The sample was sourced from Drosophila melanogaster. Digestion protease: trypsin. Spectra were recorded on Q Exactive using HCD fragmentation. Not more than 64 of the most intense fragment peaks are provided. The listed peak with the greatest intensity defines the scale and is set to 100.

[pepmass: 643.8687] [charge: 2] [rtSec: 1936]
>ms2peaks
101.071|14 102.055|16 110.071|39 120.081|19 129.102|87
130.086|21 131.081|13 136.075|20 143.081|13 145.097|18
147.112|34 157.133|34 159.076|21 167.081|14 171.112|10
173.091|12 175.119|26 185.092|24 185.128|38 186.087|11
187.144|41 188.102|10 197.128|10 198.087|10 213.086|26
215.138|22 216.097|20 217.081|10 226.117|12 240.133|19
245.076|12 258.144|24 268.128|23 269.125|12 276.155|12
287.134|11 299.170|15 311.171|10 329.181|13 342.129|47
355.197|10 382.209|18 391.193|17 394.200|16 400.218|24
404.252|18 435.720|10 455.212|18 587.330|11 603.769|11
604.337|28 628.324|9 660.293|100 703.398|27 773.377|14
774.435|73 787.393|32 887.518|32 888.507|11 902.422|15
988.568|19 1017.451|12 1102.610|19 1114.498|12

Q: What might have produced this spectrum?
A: IANTLAVAEKEK, confident

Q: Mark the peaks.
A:
- 102.06: immonium E
- 129.10: y1-H2O
- 130.09: y1-NH3
- 147.11: y1
- 157.13: a2
- 185.13: b2
- 258.14: y2-H2O
- 269.13: internal-ANT-H2O
- 276.16: y2
- 287.13: internal-ANT
- 299.17: b3
- 311.17: internal-NTL-H2O
- 329.18: internal-NTL
- 382.21: b4-H2O
- 400.22: b4
- 404.25: y3
- 587.33: y11++
- 604.34: y5
- 703.40: y6
- 774.44: y7
- 887.52: y8
- 988.57: y9
- 1102.61: y10

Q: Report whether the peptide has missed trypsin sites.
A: The enzyme failed to cut after K10, giving a count of 1.

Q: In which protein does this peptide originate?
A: IP13307p (CG15415, Q4V527), residues 173 to 184; it is shared, with other genes numbering 1.

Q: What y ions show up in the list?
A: y1, y2, y3, y5, y6, y7, y8, y9, y10 and y11.